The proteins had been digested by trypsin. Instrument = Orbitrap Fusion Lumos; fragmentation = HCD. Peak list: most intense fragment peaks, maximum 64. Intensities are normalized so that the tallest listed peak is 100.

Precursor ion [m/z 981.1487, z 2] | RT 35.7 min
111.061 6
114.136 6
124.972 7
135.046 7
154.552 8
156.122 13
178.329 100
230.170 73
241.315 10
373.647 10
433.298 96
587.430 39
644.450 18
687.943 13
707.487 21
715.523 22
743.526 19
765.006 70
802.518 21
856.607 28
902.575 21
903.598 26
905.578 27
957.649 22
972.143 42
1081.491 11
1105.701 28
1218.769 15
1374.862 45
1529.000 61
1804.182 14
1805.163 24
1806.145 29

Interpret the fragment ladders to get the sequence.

The neutral mass of the precursor (m/z 981.1487, 2+) is 1960.283 Da.

From the C-terminus, the y series, with water plus one proton (19.018) as its origin:
y2 433.298: +414.280 = a gap (could be G + K(+229.16), in either order)
y4 905.578: +472.280 = a gap (could be D + K(+229.16), in either order)
y6 1105.701: +200.123 = a gap (could be L/I + S, or T + V, in either order)
y7 1218.769: +113.068 = L/I
y(n) 1374.862: +156.093 = a gap (could be R, or G + V, in either order)
Final y -> MH+: 586.43 = K(+229.16) with the terminal +229.16

b ions in order from the N-terminus, measured from a proton (1.007):
b1 587.430: +586.423 = K(+229.16) with the terminal +229.16
b2 644.450: +57.020 = G
b3 743.526: +99.076 = V
b4 856.607: +113.081 = L/I
b5 957.649: +101.042 = T
b(n) 1529.000: +571.351 = a gap that this step does not resolve
Gap between the last b ion and the whole peptide (MH+, less water): 414.28 = a gap (could be G + K(+229.16), in either order)

b 957.649 plus y 905.578 differs from the neutral mass plus two protons by 99.07 = V

Together the steps give (+229.16)-K(+229.16)GVLTV[472.280][414.280], with each open stretch written as its mass. L stands for leucine or isoleucine, which have the same mass.

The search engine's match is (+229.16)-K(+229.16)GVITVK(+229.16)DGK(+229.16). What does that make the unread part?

472.280 Da is K(+229.16)D, whose residues add up to 472.285.
414.280 Da is GK(+229.16), whose residues add up to 414.279.
The peptide's calculated mass is 1960.286 Da.

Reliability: 99%
Annotated peaks: 433.298 = y2; 230.170 = tag ion; 765.006 = b8 2+; 1529.000 = b8; 1374.862 = y9; 972.143 = p-H2O 2+; 587.430 = b1; 1105.701 = y6; 856.607 = b4; 905.578 = y4; 715.523 = a3; 957.649 = b5; 707.487 = b7 2+; 743.526 = b3; 644.450 = b2; 1218.769 = y7; 687.943 = y9 2+